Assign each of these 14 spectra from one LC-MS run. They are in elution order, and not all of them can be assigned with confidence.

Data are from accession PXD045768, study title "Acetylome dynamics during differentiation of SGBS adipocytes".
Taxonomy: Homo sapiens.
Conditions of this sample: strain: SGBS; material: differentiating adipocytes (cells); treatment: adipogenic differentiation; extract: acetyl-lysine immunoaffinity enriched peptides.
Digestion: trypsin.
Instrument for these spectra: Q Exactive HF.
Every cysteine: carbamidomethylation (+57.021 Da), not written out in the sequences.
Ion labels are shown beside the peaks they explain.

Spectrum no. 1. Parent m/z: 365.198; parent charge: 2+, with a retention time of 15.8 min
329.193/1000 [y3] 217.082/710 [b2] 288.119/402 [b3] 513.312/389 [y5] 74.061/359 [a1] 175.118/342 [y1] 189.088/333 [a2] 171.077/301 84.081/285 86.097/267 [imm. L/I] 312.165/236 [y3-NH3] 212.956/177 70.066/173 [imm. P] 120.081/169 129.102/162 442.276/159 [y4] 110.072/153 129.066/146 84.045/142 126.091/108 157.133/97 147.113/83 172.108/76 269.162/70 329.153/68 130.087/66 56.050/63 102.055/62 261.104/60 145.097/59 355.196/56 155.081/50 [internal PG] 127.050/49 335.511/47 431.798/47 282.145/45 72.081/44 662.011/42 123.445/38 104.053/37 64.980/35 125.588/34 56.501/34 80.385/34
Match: TDAIPGR, probability 0.55

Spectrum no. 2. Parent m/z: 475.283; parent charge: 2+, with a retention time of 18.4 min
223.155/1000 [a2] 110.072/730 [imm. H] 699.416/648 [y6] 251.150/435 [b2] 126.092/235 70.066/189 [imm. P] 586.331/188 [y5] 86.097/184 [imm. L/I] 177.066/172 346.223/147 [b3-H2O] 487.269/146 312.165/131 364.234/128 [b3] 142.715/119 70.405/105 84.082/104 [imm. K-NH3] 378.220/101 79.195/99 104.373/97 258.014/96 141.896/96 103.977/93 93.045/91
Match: IHIGEKPR, probability 0.30

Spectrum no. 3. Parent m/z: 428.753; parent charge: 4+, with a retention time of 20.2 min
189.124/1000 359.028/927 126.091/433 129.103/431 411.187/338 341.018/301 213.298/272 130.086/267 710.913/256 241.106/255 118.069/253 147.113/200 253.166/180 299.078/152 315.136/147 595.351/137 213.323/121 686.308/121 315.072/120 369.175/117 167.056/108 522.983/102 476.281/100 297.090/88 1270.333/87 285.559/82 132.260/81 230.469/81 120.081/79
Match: no confident match

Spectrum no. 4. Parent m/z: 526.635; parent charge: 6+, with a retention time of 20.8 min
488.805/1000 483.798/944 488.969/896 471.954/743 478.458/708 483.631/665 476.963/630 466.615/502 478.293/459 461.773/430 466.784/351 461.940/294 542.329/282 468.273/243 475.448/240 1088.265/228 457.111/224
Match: no reliable match

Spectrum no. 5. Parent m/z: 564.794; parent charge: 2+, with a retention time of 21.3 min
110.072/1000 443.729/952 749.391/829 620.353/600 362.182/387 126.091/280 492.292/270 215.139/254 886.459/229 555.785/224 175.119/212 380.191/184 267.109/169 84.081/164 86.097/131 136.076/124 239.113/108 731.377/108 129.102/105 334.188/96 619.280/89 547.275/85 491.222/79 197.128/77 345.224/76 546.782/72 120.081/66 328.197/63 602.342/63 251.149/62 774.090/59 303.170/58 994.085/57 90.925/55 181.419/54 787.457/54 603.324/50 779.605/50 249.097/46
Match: no reliable match

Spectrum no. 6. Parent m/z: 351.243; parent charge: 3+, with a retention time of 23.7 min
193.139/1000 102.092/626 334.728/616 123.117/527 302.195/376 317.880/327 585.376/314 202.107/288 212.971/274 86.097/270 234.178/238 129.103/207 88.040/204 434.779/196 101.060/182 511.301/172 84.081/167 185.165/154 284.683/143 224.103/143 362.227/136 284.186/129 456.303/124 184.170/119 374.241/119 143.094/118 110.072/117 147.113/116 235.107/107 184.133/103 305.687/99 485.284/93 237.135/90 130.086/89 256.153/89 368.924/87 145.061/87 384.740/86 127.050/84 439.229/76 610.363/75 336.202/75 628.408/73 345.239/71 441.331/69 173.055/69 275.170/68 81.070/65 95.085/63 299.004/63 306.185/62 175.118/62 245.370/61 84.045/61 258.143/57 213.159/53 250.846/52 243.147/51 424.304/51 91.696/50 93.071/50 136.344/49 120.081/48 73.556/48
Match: unidentified

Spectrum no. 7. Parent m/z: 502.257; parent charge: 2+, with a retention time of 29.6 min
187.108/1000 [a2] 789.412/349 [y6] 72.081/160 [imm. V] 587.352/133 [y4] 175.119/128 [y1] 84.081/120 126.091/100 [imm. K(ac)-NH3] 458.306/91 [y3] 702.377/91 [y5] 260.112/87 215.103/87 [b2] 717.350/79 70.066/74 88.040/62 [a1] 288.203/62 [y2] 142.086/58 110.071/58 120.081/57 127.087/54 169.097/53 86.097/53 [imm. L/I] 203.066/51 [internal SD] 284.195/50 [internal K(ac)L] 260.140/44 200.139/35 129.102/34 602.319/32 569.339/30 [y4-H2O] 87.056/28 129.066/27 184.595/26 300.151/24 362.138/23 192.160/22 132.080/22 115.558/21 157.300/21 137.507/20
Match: DVSDEK(ac)LR, probability 0.95
Stretches of unproven order: D1-V2

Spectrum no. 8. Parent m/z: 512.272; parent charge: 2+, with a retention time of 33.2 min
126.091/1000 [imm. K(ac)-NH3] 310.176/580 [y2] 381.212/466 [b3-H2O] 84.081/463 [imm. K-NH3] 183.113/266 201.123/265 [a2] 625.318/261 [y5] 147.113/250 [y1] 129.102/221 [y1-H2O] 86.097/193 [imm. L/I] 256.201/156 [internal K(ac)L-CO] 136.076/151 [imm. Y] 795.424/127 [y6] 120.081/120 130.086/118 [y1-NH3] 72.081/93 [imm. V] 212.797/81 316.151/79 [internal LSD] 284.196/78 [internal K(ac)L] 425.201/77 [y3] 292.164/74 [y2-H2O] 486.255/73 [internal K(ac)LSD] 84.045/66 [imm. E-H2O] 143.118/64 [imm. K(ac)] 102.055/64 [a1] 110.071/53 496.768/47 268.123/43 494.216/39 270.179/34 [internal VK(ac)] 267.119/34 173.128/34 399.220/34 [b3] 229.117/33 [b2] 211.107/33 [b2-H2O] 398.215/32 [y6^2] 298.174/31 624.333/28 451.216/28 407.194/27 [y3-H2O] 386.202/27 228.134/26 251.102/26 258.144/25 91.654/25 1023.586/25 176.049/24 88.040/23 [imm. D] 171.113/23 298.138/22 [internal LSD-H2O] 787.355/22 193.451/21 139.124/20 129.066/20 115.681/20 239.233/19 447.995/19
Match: EVK(ac)LSDYK, probability 0.80

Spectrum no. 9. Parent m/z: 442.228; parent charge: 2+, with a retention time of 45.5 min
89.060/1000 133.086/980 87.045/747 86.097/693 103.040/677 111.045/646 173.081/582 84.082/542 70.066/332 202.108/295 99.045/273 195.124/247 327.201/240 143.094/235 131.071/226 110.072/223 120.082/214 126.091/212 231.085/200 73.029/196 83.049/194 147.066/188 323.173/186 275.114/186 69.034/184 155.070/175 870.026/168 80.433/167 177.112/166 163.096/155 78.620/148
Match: no reliable match

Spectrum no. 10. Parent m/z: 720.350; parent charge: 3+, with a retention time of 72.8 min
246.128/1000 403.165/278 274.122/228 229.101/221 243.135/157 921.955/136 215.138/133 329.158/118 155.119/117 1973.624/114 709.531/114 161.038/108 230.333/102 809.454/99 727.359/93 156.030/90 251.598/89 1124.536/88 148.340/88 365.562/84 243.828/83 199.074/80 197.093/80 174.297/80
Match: unidentified

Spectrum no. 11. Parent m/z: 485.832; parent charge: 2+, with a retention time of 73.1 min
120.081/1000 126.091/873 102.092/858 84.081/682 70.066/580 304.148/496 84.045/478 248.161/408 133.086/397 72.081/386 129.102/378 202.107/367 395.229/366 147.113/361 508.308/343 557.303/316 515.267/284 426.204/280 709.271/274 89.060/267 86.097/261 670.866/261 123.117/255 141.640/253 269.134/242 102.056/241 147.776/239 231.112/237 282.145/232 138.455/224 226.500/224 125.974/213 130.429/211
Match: no confident match

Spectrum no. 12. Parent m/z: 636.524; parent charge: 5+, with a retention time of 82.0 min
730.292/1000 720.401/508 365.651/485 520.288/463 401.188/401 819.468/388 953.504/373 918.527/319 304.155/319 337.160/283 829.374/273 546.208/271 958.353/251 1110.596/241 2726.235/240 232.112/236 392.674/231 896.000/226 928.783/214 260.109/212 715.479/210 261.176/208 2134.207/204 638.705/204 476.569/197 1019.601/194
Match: no confident match

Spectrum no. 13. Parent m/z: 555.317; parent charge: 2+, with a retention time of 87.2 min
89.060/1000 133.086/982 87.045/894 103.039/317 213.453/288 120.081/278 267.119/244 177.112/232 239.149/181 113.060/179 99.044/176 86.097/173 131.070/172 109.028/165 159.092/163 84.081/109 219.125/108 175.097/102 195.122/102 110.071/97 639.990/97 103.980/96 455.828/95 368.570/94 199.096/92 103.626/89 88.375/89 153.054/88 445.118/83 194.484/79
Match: unassigned

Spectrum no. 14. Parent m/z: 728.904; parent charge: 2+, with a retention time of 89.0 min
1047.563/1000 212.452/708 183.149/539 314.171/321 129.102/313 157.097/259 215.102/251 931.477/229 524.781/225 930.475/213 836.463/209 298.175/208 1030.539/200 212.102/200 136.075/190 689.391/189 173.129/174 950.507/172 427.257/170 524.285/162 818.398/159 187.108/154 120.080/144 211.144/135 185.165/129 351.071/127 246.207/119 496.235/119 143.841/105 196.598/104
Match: no reliable match